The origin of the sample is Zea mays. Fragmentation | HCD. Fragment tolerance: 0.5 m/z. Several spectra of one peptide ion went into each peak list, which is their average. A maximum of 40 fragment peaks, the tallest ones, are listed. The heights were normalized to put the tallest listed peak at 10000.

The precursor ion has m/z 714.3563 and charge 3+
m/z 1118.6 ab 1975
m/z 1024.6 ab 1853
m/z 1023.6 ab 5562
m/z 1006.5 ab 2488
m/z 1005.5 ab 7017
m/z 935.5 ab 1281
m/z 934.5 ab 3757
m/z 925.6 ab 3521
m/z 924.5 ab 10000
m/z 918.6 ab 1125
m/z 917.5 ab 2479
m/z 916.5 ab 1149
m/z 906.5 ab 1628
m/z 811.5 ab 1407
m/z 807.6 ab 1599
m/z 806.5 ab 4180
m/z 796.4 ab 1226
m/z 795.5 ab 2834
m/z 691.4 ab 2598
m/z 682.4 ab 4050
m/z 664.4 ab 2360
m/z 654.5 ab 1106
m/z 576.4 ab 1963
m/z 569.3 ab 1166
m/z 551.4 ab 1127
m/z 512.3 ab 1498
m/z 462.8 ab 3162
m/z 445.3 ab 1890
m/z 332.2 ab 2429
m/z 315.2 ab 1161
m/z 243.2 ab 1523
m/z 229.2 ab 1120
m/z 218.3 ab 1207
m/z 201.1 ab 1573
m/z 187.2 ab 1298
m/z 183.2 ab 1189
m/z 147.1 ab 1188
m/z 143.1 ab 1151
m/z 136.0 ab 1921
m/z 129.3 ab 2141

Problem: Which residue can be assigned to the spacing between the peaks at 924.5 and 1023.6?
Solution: The gap comes to 99.1. The residue that fits is valine (V), residue mass 99.1.

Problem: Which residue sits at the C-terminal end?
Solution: Lysine (K)

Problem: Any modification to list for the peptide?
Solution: None to report.

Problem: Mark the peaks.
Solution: 147.1 y1+ +K | 218.3 y2+ +A | 332.2 y3+ +N | 445.3 y4+ +L | 576.4 y5+ +M | 691.4 y6+ +D | 806.5 y7+ +D | 934.5 y8+ +Q | 1005.5 y9+ +A | 1118.6 y10+ +L | 569.3 b6+ | 682.4 b7+ +I | 795.5 b8+ +L | 924.5 b9+ +E | 462.8 b9++ | 1023.6 b10+ +V | 512.3 b10++ | 201.1 y2-NH3+ | 315.2 y3-NH3+ | 916.5 y8-H2O+ | 917.5 y8-NH3+ | 664.4 b7-H2O+ | 906.5 b9-H2O+ | 796.4 b8+ iso1 | 807.6 y7+ iso1 | 918.6 y8-NH3+ iso1 | 925.6 b9+ iso1 | 935.5 y8+ iso1 | 1006.5 y9+ iso1 | 1024.6 b10+ iso1

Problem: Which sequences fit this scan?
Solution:
#1 AGHTDSILEVLAQDDMLNAK | high